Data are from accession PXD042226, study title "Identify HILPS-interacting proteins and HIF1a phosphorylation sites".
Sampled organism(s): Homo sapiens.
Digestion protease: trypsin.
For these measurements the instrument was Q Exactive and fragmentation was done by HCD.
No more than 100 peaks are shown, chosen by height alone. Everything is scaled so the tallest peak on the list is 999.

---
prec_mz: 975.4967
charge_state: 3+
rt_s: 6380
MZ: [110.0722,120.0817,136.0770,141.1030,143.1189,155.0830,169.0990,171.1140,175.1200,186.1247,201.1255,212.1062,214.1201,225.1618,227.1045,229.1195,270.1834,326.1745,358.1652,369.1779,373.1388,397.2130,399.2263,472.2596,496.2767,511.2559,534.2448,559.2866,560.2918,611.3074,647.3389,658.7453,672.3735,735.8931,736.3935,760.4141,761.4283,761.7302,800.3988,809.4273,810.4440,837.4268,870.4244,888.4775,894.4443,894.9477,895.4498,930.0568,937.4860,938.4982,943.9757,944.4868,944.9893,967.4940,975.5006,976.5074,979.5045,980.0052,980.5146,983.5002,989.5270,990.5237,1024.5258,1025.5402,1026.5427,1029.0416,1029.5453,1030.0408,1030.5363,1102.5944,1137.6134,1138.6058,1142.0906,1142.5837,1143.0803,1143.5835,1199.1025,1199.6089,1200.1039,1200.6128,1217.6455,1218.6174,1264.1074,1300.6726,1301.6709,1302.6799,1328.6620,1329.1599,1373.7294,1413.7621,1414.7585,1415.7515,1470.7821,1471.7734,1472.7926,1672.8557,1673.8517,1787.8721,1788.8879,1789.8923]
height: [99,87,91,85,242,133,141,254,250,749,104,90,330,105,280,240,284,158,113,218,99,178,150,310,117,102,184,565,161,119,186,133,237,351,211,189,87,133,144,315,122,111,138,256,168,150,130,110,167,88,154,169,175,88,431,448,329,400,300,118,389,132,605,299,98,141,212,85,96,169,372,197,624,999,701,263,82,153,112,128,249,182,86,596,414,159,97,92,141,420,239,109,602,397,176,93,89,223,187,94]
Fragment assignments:
H immonium: 110.0722
Y immonium: 136.0770
internal PA-CO: 141.1030
a2: 143.1189
internal PA: 169.0990
b2: 171.1140
y1: 175.1200
internal LS: 201.1255
internal NP: 212.1062
internal PE: 227.1045
internal VE: 229.1195
b3: 270.1834
internal PEV: 326.1745
internal VEE: 358.1652
internal EEN: 373.1388
internal PEVA: 397.2130
b4: 399.2263
y4: 472.2596
internal PEVAV: 496.2767
y5: 559.2866
y5 isotope: 560.2918
internal PEVAVD: 611.3074
y6: 672.3735
y7: 809.4273
y15++: 894.4443
y15++ isotope: 894.9477
y15++ 2nd isotope: 895.4498
y8: 937.4860
y16++: 943.9757
b9: 967.4940
precursor+++: 975.5006
y17++: 979.5045
y17++ isotope: 980.0052
y17++ 2nd isotope: 980.5146
y9: 1024.5258
y18++: 1029.0416
y18++ isotope: 1029.5453
y18++ 2nd isotope: 1030.0408
y18++ 3rd isotope: 1030.5363
y10: 1137.6134
y20++: 1142.0906
y20++ isotope: 1142.5837
y20++ 2nd isotope: 1143.0803
y20++ 3rd isotope: 1143.5835
y21++: 1199.1025
y21++ isotope: 1199.6089
y21++ 2nd isotope: 1200.1039
y21++ 3rd isotope: 1200.6128
b22-NH3++: 1218.6174
y11: 1300.6726
y11 isotope: 1301.6709
y11 2nd isotope: 1302.6799
y12: 1413.7621
y12 isotope: 1414.7585
y12 2nd isotope: 1415.7515
y14: 1672.8557
y14 isotope: 1673.8517
b16: 1787.8721
b16 isotope: 1788.8879
b16 2nd isotope: 1789.8923
Candidate sequences:
- GLVEENPEVAVDC[+57.0215]VIYLSQHISPAER | 99%
PTMs: carbamidomethylation on C13
Backbone bonds with an ion: 20 of 25
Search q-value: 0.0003
Measured neutral mass: 2923.468 Da
Stretches of unproven order: G1-L2, P7-E8, C13-V14, P23-E25